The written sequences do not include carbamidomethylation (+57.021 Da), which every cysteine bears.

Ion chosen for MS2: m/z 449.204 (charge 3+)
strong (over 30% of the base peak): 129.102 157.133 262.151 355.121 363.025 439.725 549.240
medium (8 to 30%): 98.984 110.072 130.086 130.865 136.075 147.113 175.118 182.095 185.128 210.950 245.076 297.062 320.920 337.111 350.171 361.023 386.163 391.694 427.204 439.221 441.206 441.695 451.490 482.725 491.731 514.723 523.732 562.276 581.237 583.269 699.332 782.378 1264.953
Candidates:
  ALDEAM(+15.99)HQMQR	high, 99%
Modifications: oxidation on M6
Theoretical neutral mass: 1344.5915 Da
Explained intensity: 40%
Backbone bonds with an ion: 5 of 10
Protein's organism: Bacillus atrophaeus
Neutral mass: 1344.590 Da
Peaks accounted for:
y1 +R 175.118
y4 +QMQ 562.276
y5 +H 699.332
y5 2+ 350.171
y8 2+ +EAM(+15.99) 523.732
y9 2+ +D 581.237
b2 +AL 185.128
y8-CH4SO 2+ 491.731
y8-H2O 2+ 514.723
y9-CH4SO 2+ 549.240
b6-CH4SO 583.269
a2 157.133
immonium H 110.072

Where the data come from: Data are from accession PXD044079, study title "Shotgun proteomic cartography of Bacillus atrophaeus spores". Biological source: Bacillus atrophaeus ATCC 9372. Conditions of this sample: strain: ATCC 9372; material: spores; extract: SDS-PAGE single band, trypsin digest. Protease for the digest: trypsin. Source instrument: Q Exactive HF.